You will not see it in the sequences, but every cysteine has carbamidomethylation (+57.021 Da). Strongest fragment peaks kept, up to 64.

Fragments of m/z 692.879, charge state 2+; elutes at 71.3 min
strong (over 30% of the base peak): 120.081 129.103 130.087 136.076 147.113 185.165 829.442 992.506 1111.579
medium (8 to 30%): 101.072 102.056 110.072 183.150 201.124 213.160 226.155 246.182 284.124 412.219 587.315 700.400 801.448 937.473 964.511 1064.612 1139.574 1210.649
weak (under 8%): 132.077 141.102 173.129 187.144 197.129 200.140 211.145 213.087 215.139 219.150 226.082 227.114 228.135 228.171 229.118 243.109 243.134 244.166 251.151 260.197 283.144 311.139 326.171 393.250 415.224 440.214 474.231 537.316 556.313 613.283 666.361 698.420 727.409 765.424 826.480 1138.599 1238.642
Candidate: SRTELLEYFVK
Confidence: 0.99
Not ruled out: none
Chemical formula: C64H101N15O19; Explained intensity: 69%; Cleavages seen: 7 of 10; Protein match: E3 ubiquitin/ISG15 ligase TRIM25 (Trim25, Q61510); Protein positions: 453-463; Precursor neutral mass: 1383.743 Da
Annotation:
y1: 147.11
y2: 246.18
y3: 393.25
y4: 556.31
b4: 474.23
b5: 587.32
b6: 700.40
b7: 829.44
b7^2: 415.22
b8: 992.51
b9: 1139.57
b10: 1238.64
y1-H2O: 129.10
y1-NH3: 130.09
y2-H2O: 228.17
b2-NH3: 227.11
a7: 801.45
a8: 964.51
a9: 1111.58
a10: 1210.65
int EL-CO: 215.14
int EL: 243.13
int YF-CO: 283.14
int YF: 311.14
imm. E: 102.06
imm. F: 120.08
imm. Y: 136.08

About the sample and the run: Sample source (organism): Mus musculus. Experimental condition: fraction: SAX fraction pH 3. The sample was digested using trypsin. How were the ions fragmented? By HCD.